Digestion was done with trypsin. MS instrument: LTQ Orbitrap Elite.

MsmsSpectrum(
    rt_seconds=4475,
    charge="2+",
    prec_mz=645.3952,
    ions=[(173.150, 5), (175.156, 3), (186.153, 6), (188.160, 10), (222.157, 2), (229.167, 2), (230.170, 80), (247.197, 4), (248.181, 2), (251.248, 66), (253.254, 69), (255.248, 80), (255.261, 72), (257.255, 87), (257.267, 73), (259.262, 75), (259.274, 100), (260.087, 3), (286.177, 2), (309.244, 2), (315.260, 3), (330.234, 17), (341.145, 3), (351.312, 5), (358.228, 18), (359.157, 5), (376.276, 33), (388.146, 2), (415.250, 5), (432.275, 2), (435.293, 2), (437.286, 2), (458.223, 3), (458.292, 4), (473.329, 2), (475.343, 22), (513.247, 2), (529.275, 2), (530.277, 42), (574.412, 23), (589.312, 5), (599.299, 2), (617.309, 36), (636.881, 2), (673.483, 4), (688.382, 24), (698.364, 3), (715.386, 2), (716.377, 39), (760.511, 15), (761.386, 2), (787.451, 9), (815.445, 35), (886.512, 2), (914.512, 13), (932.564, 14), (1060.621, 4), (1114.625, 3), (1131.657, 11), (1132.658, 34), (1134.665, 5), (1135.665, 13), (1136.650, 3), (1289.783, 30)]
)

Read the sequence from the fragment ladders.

For the precursor at m/z 645.3952 in charge state 2+, the neutral mass is 1288.776 Da.

y series (read from the C-terminus; start 19.018, water plus a proton):
y1 376.276: +357.258 = K(+229.16)
y2 475.343: +99.067 = V
y3 574.412: +99.069 = V
y4 673.483: +99.071 = V
y5 760.511: +87.028 = S
y7 932.564: +172.053 = tentatively D + G, order unknown
The whole peptide (MH+) lies 357.22 above the last y ion, matching Q with the terminal +229.16

b ions in order from the N-terminus, measured from a proton (1.007):
b1 358.228: +357.221 = Q with the terminal +229.16
b2 415.250: +57.022 = G
b3 530.277: +115.027 = D
b4 617.309: +87.032 = S
b5 716.377: +99.068 = V
b6 815.445: +99.068 = V
b7 914.512: +99.067 = V
MH+ - H2O - last b ion: 357.26 = K(+229.16)

The sequence assigned to this spectrum is [TMT6plex]-QGDSVVVK[TMT6plex], and its computed mass is 1288.776 Da.

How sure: 0.99
Peak labels:
230.170 → intact tag
530.277 → b3
716.377 → b5
617.309 → b4
815.445 → b6
376.276 → y1
1289.783 → parent
688.382 → a5
574.412 → y3
475.343 → y2
358.228 → b1
330.234 → a1
760.511 → y5
932.564 → y7
914.512 → b7
787.451 → a6
415.250 → b2
589.312 → a4
359.157 → int GDSV
673.483 → y4
698.364 → b5-H2O
260.087 → int GDS
286.177 → int SVV
599.299 → b4-H2O
636.881 → parent-NH3 2+
513.247 → b3-NH3